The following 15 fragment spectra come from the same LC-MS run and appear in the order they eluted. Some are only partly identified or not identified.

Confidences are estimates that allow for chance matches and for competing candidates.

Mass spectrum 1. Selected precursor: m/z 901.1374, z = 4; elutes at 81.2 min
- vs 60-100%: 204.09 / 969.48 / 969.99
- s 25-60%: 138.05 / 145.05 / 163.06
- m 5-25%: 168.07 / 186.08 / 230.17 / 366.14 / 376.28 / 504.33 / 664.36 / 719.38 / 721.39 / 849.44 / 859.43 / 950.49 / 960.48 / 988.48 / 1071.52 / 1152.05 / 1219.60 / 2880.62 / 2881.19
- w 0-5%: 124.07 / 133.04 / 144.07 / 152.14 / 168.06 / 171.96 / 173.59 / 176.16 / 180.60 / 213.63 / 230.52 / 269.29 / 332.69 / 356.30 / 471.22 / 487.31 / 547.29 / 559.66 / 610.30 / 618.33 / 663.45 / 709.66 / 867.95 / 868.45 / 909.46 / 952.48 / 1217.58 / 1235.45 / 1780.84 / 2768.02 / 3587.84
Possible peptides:
- [TMT6plex]-N[Glycan:HexNAc2Hex9]ATPGDTGAGC[Carbamidomethyl]QK[TMT6plex] picked at isotope +2 (90%)
Elemental formula: C135[13C]8H237N21[15N]2O80S
Theoretical neutral mass: 3598.5114 Da
Stretches of unproven order: N1-T3, P4-D6, G8-A9
Ions assigned: immonium C(cam) (133.04) | HexNAc fragment oxonium (138.05) | HexNAc fragment oxonium (144.07) | HexNAc-2H2O oxonium (168.07) | HexNAc-H2O oxonium (186.08) | HexNAc oxonium (204.09) | cleaved tag (230.17) | y3 2+ (332.69) | HexHexNAc oxonium (366.14) | y1 (376.28) | y2-NH3 (487.31) | y2 (504.33) | y10 2+ (610.30) | y3 (664.36) | y4 (721.39) | y6 (849.44) | Y0 2+ (867.95) | Y0 2+ 13C (868.45) | y7 (950.49) | Y1 2+ (969.48) | Y1 2+ 13C (969.99) | b10 (1071.52) | Y3 2+ (1152.05) | y10 (1219.60)

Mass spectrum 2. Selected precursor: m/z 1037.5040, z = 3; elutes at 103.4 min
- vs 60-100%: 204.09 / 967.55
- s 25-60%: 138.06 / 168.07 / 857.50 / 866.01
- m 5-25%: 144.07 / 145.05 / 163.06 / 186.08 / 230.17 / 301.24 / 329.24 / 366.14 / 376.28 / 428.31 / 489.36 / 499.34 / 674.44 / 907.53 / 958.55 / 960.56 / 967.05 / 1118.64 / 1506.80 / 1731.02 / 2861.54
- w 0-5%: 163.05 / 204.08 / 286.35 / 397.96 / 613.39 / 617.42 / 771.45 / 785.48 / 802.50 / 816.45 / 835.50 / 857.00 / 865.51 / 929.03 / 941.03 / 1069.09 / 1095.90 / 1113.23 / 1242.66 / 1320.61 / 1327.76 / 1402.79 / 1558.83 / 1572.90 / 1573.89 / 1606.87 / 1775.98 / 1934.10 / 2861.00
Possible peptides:
- [TMT6plex]-VVAN[Glycan:HexNAc2Hex6]GTGTQGQLK[TMT6plex] picked at isotope +1 (90%)
Elemental formula: C121[13C]8H219N21[15N]2O63
Theoretical neutral mass: 3108.4849 Da
Stretches of unproven order: G5-T6, G7-T8
Ions assigned: HexNAc fragment oxonium (138.06) | HexNAc fragment oxonium (144.07) | HexNAc-2H2O oxonium (168.07) | HexNAc-H2O oxonium (186.08) | HexNAc oxonium (204.09) | cleaved tag (230.17) | a1 (301.24) | b1 (329.24) | HexHexNAc oxonium (366.14) | y1 (376.28) | b2 (428.31) | y2 (489.36) | b3 (499.34) | b4 (613.39) | y3 (617.42) | y4 (674.44) | b6 (771.45) | y5-NH3 (785.48) | y5 (802.50) | Y0 2+ (866.01) | y7 (960.56) | Y1 2+ (967.55) | Y2 2+ (1069.09) | y9 (1118.64) | b11 (1242.66) | y12 (1402.79) | Y0 (1731.02) | Y1 (1934.10)

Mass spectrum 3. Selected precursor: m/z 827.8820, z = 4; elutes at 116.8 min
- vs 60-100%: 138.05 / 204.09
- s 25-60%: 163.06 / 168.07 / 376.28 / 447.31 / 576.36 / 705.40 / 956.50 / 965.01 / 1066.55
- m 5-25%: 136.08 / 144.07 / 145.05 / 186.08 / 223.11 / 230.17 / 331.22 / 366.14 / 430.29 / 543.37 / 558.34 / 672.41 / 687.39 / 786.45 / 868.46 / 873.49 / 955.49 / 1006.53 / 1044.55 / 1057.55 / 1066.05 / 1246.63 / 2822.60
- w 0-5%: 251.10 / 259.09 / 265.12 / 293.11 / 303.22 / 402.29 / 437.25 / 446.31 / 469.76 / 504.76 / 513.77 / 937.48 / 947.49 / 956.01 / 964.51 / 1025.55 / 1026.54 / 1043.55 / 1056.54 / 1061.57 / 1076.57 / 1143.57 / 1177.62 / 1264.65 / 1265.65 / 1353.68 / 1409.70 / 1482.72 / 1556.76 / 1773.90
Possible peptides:
- [TMT6plex]-TVLEN[Glycan:HexNAc2Hex6]STSYEEAK[TMT6plex] picked at isotope +1 (90%)
Elemental formula: C130[13C]8H225N19[15N]2O70
Theoretical neutral mass: 3306.4901 Da
Stretches of unproven order: none
Ions assigned: immonium Y (136.08) | HexNAc fragment oxonium (138.05) | HexNAc fragment oxonium (144.07) | HexNAc-2H2O oxonium (168.07) | HexNAc-H2O oxonium (186.08) | HexNAc oxonium (204.09) | SY-CO internal (223.11) | cleaved tag (230.17) | SY internal (251.10) | EE internal (259.09) | YE-CO internal (265.12) | YE internal (293.11) | a1 (303.22) | b1 (331.22) | HexHexNAc oxonium (366.14) | y1 (376.28) | a2 (402.29) | b2 (430.29) | y2 (447.31) | b3 (543.37) | y3-H2O (558.34) | y3 (576.36) | b4 (672.41) | y4-H2O (687.39) | y4 (705.40) | b5 (786.45) | y5 (868.46) | b6 (873.49) | y6-H2O (937.48) | y6 (955.49) | y6 13C (956.50) | Y0 2+ (965.01) | b8-H2O (1043.55) | b8-NH3 (1044.55) | y7 (1056.54) | b8 (1061.57) | Y1 2+ (1066.55) | y8 (1143.57) | b10 (1353.68) | b11 (1482.72)

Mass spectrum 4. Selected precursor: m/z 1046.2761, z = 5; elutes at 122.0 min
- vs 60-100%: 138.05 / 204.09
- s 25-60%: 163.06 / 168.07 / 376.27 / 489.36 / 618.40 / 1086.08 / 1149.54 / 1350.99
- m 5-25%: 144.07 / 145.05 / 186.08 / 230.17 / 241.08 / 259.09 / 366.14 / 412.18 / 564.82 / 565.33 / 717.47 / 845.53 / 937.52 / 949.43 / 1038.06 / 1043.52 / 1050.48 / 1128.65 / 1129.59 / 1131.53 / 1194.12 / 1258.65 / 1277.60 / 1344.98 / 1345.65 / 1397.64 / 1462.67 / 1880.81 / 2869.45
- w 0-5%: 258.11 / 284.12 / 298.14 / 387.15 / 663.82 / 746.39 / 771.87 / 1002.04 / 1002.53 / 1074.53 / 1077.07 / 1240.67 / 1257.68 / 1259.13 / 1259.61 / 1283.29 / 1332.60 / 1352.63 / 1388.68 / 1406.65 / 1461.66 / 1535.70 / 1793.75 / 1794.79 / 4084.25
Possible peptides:
- [TMT6plex]-EN[Glycan:HexNAc2Hex6]GTDTVQEEEESPAEGSK[TMT6plex]DEPGEQVELK[TMT6plex] picked at isotope +1 (90%)
Elemental formula: C204[13C]12H348N39[15N]3O105
Theoretical neutral mass: 5225.3496 Da
Stretches of unproven order: E1-Q8, P14-A15, G17-D20, P22-E24
Ions assigned: HexNAc fragment oxonium (138.05) | HexNAc fragment oxonium (144.07) | HexNAc-2H2O oxonium (168.07) | HexNAc-H2O oxonium (186.08) | HexNAc oxonium (204.09) | cleaved tag (230.17) | EE-H2O internal (241.08) | QE internal (258.11) | EE internal (259.09) | EPG internal (284.12) | PAE internal (298.14) | HexHexNAc oxonium (366.14) | y1 (376.27) | QEE internal (387.15) | PGEQ internal (412.18) | y2 (489.36) | y8 2+ (564.82) | y8 2+ 13C (565.33) | y3 (618.40) | y4 (717.47) | y5 (845.53) | y13 2+ (937.52) | y14 2+ (1002.04) | b8 (1074.53) | y16-H2O 2+ (1077.07) | y16 2+ (1086.08) | y8 (1128.65) | y17 2+ (1129.59) | y18 2+ (1194.12) | y9 (1257.68) | y19 2+ (1258.65) | Y0 3+ (1283.29) | b10 (1332.60) | Y1 3+ (1350.99) | b11 (1461.66) | b11 13C (1462.67)

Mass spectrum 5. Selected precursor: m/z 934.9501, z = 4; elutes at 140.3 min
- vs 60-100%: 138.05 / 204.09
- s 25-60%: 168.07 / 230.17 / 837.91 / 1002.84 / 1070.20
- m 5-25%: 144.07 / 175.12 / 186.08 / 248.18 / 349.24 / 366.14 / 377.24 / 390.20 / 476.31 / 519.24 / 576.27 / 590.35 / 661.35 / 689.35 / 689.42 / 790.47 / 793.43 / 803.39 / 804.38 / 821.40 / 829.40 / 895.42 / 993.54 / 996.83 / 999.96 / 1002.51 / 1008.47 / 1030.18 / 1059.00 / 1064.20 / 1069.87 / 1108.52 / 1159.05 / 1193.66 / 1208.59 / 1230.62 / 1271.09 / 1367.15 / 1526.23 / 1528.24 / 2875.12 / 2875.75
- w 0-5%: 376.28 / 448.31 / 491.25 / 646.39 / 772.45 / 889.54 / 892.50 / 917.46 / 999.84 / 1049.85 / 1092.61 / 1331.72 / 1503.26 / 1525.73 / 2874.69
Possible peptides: unknown

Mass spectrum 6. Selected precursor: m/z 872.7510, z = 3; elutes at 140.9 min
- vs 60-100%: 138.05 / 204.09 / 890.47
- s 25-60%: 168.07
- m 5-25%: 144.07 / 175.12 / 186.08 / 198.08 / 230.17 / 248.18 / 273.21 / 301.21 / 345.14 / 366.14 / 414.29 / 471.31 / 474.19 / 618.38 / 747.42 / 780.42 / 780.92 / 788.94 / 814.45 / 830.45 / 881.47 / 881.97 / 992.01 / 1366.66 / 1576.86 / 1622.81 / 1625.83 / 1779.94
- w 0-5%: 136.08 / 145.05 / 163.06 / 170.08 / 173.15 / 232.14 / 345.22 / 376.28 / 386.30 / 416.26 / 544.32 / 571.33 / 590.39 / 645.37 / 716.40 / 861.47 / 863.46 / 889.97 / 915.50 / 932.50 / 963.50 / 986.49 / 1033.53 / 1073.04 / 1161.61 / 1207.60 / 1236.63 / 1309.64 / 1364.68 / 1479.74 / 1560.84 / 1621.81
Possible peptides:
- [TMT6plex]-ALGFEN[Glycan:HexNAc2Hex3Fuc1]ATQALGR picked at isotope +1 (90%)
Elemental formula: C106[13C]4H180N21[15N]O50
Theoretical neutral mass: 2614.2323 Da
Stretches of unproven order: none
Ions assigned: HexNAc fragment oxonium (138.05) | HexNAc fragment oxonium (144.07) | HexNAc-2H2O oxonium (168.07) | y1 (175.12) | HexNAc-H2O oxonium (186.08) | HexNAc oxonium (204.09) | cleaved tag (230.17) | y2 (232.14) | a1 (273.21) | b1 (301.21) | y3 (345.22) | HexHexNAc oxonium (366.14) | a2 (386.30) | b2 (414.29) | y4 (416.26) | b3 (471.31) | y5 (544.32) | a4 (590.39) | b4 (618.38) | y6 (645.37) | y7 (716.40) | b5 (747.42) | Y0 2+ (788.94) | y8 (830.45) | b6 (861.47) | Y1 2+ (890.47) | b7 (932.50) | Y1+Fuc 2+ (963.50) | Y2 2+ (992.01) | Y3 2+ (1073.04) | b9 (1161.61) | Y0 (1576.86) | Y1 (1779.94)

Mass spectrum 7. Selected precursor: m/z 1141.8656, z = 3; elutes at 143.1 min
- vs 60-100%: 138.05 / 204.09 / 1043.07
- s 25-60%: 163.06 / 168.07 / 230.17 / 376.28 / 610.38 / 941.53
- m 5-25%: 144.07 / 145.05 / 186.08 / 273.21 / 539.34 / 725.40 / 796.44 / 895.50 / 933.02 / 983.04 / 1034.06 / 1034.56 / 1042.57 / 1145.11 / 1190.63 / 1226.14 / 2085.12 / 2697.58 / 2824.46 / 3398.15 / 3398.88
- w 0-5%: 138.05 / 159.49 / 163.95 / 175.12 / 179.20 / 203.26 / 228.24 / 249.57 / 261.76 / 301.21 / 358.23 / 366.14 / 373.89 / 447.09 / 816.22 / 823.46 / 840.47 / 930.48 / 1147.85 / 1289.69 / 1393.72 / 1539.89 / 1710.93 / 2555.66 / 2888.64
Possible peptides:
- [TMT6plex]-AGPN[Glycan:HexNAc2Hex7]GTLFVADAYK[TMT6plex] picked at isotope +1 (90%)
Elemental formula: C139[13C]8H234N20[15N]2O69
Theoretical neutral mass: 3421.5687 Da
Stretches of unproven order: P3-L7
Ions assigned: HexNAc fragment oxonium (138.05) | HexNAc fragment oxonium (144.07) | HexNAc-2H2O oxonium (168.07) | HexNAc-H2O oxonium (186.08) | HexNAc oxonium (204.09) | cleaved tag (230.17) | a1 (273.21) | b1 (301.21) | b2 (358.23) | HexHexNAc oxonium (366.14) | y1 (376.28) | y2 (539.34) | y3 (610.38) | y4 (725.40) | y5 (796.44) | b7-NH3 (823.46) | b7 (840.47) | y6 (895.50) | Y0 2+ (941.53) | y7 (1042.57) | Y1 2+ (1043.07) | Y1 (2085.12)

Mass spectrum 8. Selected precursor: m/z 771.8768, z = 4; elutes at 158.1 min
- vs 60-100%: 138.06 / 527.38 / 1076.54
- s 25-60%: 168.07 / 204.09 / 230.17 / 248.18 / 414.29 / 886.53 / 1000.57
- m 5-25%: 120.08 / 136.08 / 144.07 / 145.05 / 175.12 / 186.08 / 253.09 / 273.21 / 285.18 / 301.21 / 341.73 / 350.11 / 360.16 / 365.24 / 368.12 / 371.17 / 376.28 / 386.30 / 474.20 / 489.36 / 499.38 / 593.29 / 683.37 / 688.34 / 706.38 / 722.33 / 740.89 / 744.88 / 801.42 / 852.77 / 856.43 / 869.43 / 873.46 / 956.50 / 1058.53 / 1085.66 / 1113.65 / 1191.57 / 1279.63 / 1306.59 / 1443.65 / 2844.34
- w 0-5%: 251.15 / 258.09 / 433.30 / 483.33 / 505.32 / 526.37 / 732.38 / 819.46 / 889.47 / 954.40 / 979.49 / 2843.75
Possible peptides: none found

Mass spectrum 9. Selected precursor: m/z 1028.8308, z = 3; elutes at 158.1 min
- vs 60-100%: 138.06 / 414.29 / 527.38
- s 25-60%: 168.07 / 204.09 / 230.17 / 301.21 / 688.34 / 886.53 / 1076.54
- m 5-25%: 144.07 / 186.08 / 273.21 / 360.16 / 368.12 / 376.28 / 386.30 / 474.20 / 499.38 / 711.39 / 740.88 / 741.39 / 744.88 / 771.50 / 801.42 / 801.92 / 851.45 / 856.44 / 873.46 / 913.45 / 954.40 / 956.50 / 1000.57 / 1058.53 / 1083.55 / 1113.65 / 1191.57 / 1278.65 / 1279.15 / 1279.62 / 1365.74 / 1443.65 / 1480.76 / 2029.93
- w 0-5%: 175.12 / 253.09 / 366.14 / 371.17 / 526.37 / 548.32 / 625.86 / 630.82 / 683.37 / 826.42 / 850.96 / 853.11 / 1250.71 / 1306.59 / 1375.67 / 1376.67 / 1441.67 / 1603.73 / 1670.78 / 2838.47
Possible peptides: unassigned

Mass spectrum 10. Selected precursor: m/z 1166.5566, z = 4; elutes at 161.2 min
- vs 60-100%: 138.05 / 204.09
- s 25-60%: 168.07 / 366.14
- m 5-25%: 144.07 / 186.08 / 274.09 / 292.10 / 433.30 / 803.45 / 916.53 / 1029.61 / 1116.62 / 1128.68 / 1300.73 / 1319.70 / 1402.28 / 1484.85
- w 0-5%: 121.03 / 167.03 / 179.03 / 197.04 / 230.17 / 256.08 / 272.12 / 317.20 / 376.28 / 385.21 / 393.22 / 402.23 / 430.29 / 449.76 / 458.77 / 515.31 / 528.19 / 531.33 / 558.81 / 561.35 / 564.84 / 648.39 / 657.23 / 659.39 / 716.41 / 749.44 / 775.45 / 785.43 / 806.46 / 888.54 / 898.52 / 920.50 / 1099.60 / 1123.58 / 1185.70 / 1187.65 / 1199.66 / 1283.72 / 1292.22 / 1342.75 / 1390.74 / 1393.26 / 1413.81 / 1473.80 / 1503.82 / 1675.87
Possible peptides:
- [TMT6plex]-SLTQGSLIVGDLAPVNGTSQGK[TMT6plex] with an N-glycan of about 2061 Da, composition not settled, taking the precursor as the M+2 isotope peak (90%)
Ions assigned: HexNAc fragment oxonium (138.05) | HexNAc fragment oxonium (144.07) | HexNAc-2H2O oxonium (168.07) | HexNAc-H2O oxonium (186.08) | HexNAc oxonium (204.09) | cleaved tag (230.17) | VGD internal (272.12) | b1 (317.20) | HexHexNAc oxonium (366.14) | y1 (376.28) | IVGD internal (385.21) | b2 (430.29) | y2 (433.30) | Hex2HexNAc oxonium (528.19) | b3 (531.33) | y9 2+ (558.81) | y3 (561.35) | y4 (648.39) | b4 (659.39) | b5 (716.41) | y5 (749.44) | a6 (775.45) | b6-H2O (785.43) | b6 (803.45) | y6 (806.46) | a7 (888.54) | b7-H2O (898.52) | b7 (916.53) | y7 (920.50) | b8 (1029.61) | y9-NH3 (1099.60) | y9 (1116.62) | b9 (1128.68) | b10 (1185.70) | y10 (1187.65) | b11 (1300.73) | Y1 2+ (1402.28) | b12 (1413.81) | b13 (1484.85) | Y2 2+ (1503.82)

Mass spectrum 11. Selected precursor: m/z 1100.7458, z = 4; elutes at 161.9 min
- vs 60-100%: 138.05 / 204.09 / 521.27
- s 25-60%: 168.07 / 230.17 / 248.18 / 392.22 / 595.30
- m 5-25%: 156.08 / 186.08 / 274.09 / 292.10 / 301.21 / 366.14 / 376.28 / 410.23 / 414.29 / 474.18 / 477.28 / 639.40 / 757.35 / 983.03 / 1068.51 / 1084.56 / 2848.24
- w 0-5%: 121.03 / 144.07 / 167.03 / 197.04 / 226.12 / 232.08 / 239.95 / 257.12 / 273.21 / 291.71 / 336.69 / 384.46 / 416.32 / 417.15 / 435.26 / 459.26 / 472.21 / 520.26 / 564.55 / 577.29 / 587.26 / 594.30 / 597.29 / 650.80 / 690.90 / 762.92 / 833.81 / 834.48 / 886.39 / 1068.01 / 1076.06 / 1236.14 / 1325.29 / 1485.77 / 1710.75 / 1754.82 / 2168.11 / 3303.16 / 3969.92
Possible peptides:
- [TMT6plex]-ALPQPQNVTSLLGC[Carbamidomethyl]TH, glycosylated (about 2434 Da of glycan, composition uncertain), taking the precursor as the M+1 isotope peak (90%)
Ions assigned: HexNAc fragment oxonium (138.05) | HexNAc fragment oxonium (144.07) | y1 (156.08) | HexNAc-2H2O oxonium (168.07) | HexNAc-H2O oxonium (186.08) | HexNAc oxonium (204.09) | PQ internal (226.12) | cleaved tag (230.17) | y2 (257.12) | a1 (273.21) | NeuAc-H2O oxonium (274.09) | NeuAc oxonium (292.10) | b1 (301.21) | HexHexNAc oxonium (366.14) | b2 (414.29) | y3 (417.15) | y4 (474.18) | y5 (587.26) | b4 (639.40) | Y0 2+ (983.03) | Y1 2+ (1084.56) | Y1 (2168.11)

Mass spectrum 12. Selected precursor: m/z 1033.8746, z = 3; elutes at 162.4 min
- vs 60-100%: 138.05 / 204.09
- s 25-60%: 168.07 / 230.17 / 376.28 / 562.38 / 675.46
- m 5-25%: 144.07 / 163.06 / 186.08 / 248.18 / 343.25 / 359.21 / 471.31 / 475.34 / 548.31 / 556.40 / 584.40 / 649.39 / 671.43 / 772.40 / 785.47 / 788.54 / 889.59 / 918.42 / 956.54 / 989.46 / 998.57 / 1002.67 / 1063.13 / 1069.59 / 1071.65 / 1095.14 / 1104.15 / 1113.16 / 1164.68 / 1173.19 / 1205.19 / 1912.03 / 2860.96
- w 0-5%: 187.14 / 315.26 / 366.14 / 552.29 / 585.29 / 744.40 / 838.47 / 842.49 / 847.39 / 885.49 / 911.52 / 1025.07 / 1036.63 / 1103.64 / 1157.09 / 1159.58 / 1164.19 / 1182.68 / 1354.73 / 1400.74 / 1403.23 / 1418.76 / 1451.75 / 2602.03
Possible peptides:
- [TMT6plex]-LQLSNGN[Glycan:HexNAc2Hex3]M[Oxidation]TLTLLSVK[TMT6plex] picked at isotope +1 (90%)
Elemental formula: C125[13C]8H230N24[15N]2O54S
Theoretical neutral mass: 3097.5981 Da
Stretches of unproven order: M8-T9
Ions assigned: HexNAc fragment oxonium (138.05) | HexNAc fragment oxonium (144.07) | HexNAc-2H2O oxonium (168.07) | HexNAc-H2O oxonium (186.08) | HexNAc oxonium (204.09) | cleaved tag (230.17) | a1 (315.26) | b1 (343.25) | HexHexNAc oxonium (366.14) | y1 (376.28) | b2 (471.31) | y2 (475.34) | a3 (556.40) | y3 (562.38) | b3 (584.40) | b4 (671.43) | y4 (675.46) | b5 (785.47) | y5 (788.54) | b6 (842.49) | y6 (889.59) | b7 (956.54) | y7 (1002.67) | Y0 2+ (1103.64) | Y0 2+ 13C (1104.15) | Y1 2+ (1205.19) | b11-H2O (1400.74) | b11 (1418.76)

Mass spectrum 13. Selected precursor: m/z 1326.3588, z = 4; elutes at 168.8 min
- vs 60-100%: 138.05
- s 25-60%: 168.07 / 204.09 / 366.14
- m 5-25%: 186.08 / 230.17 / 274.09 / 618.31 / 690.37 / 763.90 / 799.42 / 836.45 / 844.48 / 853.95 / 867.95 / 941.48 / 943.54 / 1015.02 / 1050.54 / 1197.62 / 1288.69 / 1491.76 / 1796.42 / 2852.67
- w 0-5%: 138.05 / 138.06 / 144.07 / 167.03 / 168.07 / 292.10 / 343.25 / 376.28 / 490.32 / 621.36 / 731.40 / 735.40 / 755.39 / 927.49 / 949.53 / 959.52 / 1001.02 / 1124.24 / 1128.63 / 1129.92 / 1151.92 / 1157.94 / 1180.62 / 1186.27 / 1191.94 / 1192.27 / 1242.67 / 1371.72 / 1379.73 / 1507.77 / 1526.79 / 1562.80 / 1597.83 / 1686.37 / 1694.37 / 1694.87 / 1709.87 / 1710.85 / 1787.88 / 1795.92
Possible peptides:
- [TMT6plex]-IC[Carbamidomethyl]DLLVANNHFAHFFAPQN[Glycan:HexNAc4Hex5NeuAc1]LTNMNK[TMT6plex] picked at isotope +1 (90%)
Elemental formula: C220[13C]8H356N44[15N]2O93S2
Theoretical neutral mass: 5300.4192 Da
Stretches of unproven order: C2-D3, A7-N8, P17-N19
Ions assigned: HexNAc fragment oxonium (138.05) | HexNAc fragment oxonium (144.07) | HexNAc-2H2O oxonium (168.07) | HexNAc-H2O oxonium (186.08) | HexNAc oxonium (204.09) | cleaved tag (230.17) | NeuAc-H2O oxonium (274.09) | NeuAc oxonium (292.10) | b1 (343.25) | HexHexNAc oxonium (366.14) | y1 (376.28) | y2 (490.32) | b3 (618.31) | y3 (621.36) | b10 2+ (690.37) | b4 (731.40) | y4 (735.40) | b11-NH3 2+ (755.39) | b11 2+ (763.90) | b12 2+ (799.42) | y5 (836.45) | b5 (844.48) | b13 2+ (867.95) | b14 2+ (941.48) | b6 (943.54) | y6 (949.53) | b15 2+ (1015.02) | b16 2+ (1050.54) | b8 (1128.63) | Y0 3+ (1129.92) | Y1 3+ (1197.62) | b9 (1242.67) | y9 (1288.69) | b10 (1379.73) | b11 (1526.79) | b12 (1597.83) | Y0 2+ (1694.37) | Y0 2+ 13C (1694.87) | Y1 2+ (1795.92) | Y1 2+ 13C (1796.42)

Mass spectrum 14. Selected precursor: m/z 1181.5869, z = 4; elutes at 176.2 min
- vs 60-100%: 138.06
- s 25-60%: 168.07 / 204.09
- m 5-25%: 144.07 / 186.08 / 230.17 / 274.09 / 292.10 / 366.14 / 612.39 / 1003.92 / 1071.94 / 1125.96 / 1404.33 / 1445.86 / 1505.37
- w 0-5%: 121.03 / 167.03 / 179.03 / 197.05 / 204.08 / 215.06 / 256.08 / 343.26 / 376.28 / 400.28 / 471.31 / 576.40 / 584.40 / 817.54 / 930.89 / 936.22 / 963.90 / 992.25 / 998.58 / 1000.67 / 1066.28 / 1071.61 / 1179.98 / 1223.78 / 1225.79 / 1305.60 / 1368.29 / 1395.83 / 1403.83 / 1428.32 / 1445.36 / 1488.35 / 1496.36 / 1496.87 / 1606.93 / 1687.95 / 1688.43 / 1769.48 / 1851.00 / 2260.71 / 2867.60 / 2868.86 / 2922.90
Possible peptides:
- [TMT6plex]-LGALNSSLQLLEDRLHQLSLK[TMT6plex] carrying about 1915 Da of N-glycan of unsettled composition, taking the precursor as the M+2 isotope peak (90%)
Ions assigned: HexNAc fragment oxonium (138.06) | HexNAc fragment oxonium (144.07) | HexNAc-2H2O oxonium (168.07) | HexNAc-H2O oxonium (186.08) | HexNAc oxonium (204.09) | cleaved tag (230.17) | b1 (343.26) | HexHexNAc oxonium (366.14) | y1 (376.28) | b2 (400.28) | b3 (471.31) | y3 (576.40) | b4 (584.40) | y8 2+ (612.39) | y5 (817.54) | Y0 3+ (936.22) | Y1 3+ (1003.92) | Y2 3+ (1071.61) | y8 (1223.78) | Y0 2+ (1403.83) | Y0 2+ 13C (1404.33) | Y1 2+ (1505.37) | Y2 2+ (1606.93) | Y3 2+ (1687.95)

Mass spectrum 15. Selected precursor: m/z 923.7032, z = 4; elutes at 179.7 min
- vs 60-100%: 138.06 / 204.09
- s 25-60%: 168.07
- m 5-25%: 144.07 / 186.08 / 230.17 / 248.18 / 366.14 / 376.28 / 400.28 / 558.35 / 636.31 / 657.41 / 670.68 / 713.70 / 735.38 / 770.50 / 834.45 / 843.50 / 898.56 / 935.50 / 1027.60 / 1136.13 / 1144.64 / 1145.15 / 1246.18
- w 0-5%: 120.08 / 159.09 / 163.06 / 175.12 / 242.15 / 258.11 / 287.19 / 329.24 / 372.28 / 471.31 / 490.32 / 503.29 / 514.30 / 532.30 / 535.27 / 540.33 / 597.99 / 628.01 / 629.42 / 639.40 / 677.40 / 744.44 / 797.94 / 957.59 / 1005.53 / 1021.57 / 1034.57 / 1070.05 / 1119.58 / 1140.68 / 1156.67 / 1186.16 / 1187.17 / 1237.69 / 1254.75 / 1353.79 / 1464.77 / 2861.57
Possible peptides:
- [TMT6plex]-GIASVLQELNVTVVTSLC[Carbamidomethyl]R plus an N-glycan near 1404 Da; its composition is open (90%)
Ions assigned: HexNAc fragment oxonium (138.06) | HexNAc fragment oxonium (144.07) | HexNAc-2H2O oxonium (168.07) | y1 (175.12) | HexNAc-H2O oxonium (186.08) | HexNAc oxonium (204.09) | cleaved tag (230.17) | LQ internal (242.15) | QE internal (258.11) | b1 (287.19) | HexHexNAc oxonium (366.14) | a2 (372.28) | b2 (400.28) | b3 (471.31) | y4 (535.27) | b4-H2O (540.33) | b4 (558.35) | a5 (629.42) | y5 (636.31) | b5-H2O (639.40) | b5 (657.41) | y6 (735.38) | b6 (770.50) | y7 (834.45) | b7 (898.56) | y8 (935.50) | b8 (1027.60) | y9 (1034.57) | b9 (1140.68) | Y0 2+ (1144.64) | Y0 2+ 13C (1145.15) | Y1 2+ (1246.18) | b11 (1353.79)

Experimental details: The sample was sourced from Homo sapiens. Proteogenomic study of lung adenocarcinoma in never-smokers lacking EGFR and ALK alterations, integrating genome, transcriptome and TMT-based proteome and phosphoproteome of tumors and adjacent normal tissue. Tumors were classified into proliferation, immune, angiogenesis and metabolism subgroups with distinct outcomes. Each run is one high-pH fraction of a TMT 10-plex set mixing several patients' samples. Recorded for this sample: material: lung tissue; clinical group: never-smoker lung adenocarcinoma without EGFR or ALK alteration; extract: tryptic peptides, high-pH reversed-phase fraction, global proteome; fraction: 21. Proteolysis was carried out with trypsin. The mass spectrometer used was Q Exactive, with HCD as the fragmentation method.